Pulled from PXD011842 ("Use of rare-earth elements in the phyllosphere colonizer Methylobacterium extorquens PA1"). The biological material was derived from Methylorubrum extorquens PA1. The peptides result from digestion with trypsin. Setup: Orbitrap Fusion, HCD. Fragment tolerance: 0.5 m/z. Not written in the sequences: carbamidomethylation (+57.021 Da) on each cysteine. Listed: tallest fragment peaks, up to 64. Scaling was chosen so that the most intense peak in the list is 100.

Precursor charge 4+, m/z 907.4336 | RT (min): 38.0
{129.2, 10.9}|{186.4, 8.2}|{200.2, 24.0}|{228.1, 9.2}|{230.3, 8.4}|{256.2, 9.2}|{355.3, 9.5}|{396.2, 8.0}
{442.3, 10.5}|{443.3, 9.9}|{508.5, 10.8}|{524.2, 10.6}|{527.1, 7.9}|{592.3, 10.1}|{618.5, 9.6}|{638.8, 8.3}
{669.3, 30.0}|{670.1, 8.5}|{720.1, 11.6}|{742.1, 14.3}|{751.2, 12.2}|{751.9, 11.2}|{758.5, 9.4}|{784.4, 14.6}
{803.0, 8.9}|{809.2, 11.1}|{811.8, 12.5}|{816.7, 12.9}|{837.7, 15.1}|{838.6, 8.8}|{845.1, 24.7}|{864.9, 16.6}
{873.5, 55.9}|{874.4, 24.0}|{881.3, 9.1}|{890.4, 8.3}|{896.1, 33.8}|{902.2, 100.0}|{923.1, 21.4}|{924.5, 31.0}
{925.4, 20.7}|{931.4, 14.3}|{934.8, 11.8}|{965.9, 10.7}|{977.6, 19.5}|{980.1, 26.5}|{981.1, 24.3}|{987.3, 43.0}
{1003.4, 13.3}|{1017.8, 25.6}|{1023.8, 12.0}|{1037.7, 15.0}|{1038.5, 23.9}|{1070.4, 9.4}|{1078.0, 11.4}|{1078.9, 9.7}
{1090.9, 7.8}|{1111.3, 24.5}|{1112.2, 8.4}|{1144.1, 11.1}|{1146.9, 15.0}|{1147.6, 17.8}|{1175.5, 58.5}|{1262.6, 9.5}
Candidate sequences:
#1 NLAGGQQPASPGTVGAM[+15.9949]N[+0.9840]NVGAGQGVGNKPGSDQTSSAK | 60%
#2 NLAGGQQPASPGTVGAM[+15.9949]NN[+0.9840]VGAGQGVGNKPGSDQTSSAK | 25%
The doubt is over which residue is modified.
Protein: Exopolysaccharide production protein YjbE (BK022_15175, A0A1S1P7Y3) | Organism: Methylorubrum extorquens
Labelled peaks, assuming the first: 977.6 -> y10, 873.5 -> y19^2, 923.1 -> y20^2 +V, 980.1 -> y21^2 +N, 1037.7 -> y22^2 +N[+0.9840], 1111.3 -> y23^2 +M[+15.9949], 1146.9 -> y24^2 +A, 1175.5 -> y25^2 +G, 902.2 -> y29^3, 228.1 -> b2 +NL, 669.3 -> b7, 924.5 -> b10 +PAS, 129.2 -> y1-18, 396.2 -> b5-17, 524.2 -> b6-17, 200.2 -> a2 or y2-18, 670.1 -> b7 M+1, 925.4 -> b10 M+1